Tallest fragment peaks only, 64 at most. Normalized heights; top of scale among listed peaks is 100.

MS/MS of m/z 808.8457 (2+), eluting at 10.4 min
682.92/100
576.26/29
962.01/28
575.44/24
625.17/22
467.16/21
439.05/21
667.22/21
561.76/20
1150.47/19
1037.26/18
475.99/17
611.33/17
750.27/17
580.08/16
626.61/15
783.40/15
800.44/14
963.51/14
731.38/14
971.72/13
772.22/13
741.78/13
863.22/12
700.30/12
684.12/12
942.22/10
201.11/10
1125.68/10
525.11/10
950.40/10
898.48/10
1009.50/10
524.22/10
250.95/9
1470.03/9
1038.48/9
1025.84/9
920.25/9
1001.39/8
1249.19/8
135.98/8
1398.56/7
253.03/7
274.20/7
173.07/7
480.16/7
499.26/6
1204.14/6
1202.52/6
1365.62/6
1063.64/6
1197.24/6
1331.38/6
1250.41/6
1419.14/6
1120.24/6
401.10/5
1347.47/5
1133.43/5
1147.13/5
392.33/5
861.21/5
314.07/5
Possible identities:
1. AEEHISSSHGDVDYA [very high, 99%]
Error: +1.1 ppm
Intensity explained: 37%
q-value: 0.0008
Neutral mass: 1615.677 Da
Peptide ends: one end was not made by the enzyme
Stretches of unproven order: A1-E2, E3-I5, S8-V12, Y14-A15
Marked peaks: 682.92: b13^2+; 625.17: b12^2+; 467.16: y4 or b4; 439.05: a4; 667.22: b6; 1150.47: y11 or b11; 1037.26: y10; 580.08: b5; 863.22: y8; 201.11: b2; 950.40: y9; 135.98: imm. Y; 1398.56: y13-18; 253.03: y2; 173.07: a2; 1347.47: b13-17

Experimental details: Proteolytic enzyme: trypsin. The measurements used Orbitrap Fusion as the mass spectrometer and HCD for fragmentation. Low-resolution MS/MS; allow 0.5 m/z on fragment masses.